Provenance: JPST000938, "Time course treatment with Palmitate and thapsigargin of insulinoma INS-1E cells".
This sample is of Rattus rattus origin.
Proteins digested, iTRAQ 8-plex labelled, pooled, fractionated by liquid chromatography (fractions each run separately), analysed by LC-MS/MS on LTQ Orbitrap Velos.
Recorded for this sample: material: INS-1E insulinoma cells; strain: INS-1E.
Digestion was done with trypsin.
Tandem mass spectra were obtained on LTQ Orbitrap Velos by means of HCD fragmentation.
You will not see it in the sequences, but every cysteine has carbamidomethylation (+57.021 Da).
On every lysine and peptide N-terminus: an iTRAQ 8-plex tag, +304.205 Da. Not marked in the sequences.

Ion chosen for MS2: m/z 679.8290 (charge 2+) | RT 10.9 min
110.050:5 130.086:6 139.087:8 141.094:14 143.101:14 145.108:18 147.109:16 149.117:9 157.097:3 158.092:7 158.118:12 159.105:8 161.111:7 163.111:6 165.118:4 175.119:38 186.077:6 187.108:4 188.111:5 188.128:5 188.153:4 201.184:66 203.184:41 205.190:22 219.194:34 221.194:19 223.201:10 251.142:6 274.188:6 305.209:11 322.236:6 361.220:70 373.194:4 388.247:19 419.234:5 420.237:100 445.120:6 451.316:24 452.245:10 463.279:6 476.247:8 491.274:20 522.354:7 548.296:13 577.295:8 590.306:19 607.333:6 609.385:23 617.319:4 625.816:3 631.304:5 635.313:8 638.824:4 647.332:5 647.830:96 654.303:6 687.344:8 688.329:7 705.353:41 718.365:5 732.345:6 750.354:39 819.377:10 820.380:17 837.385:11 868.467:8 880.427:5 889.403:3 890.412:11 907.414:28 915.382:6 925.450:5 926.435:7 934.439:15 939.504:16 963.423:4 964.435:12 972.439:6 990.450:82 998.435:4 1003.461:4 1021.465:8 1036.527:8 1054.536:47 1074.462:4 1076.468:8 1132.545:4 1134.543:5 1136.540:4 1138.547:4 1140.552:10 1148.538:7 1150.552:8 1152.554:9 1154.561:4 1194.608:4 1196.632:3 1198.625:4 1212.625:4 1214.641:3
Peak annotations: 175.119 = y1 +R, 274.188 = y2 +V, 361.220 = y3 +S, 476.247 = y4 +D, 577.295 = y5 +T, 705.353 = y6 +Q, 820.380 = y7 +D, 907.414 = y8 +S, 452.245 = b1 +M(+15.99), 654.303 = b3 +SD, 998.435 = b6 +QTD, 158.092 = y1-17, 687.344 = y6-18, 688.329 = y6-17, 889.403 = y8-18, 590.306 = b3-64, 718.365 = b4-64, 934.439 = b6-64, 1021.465 = b7-64, 647.830 = prec-64(2+), 305.209 = cleaved tag
Candidates:
- M(+15.99)SDQTDSVR, probability 0.99
Monoisotopic mass: 1357.6450 Da
Explained intensity: 30%
Cleavages seen: 8 of 8
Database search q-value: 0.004
Observed mass: 1357.643 Da
Residues the ladder does not order: none
Likely co-fragmented peptide: DAGSDSAK, charge 2, m/z 679.87; its peaks: 451.316 = y1, 491.274 = b2, 522.354 = y2, 548.296 = b3, 609.385 = y3, 750.354 = b5, 837.385 = b6, 868.467 = y6, 939.504 = y7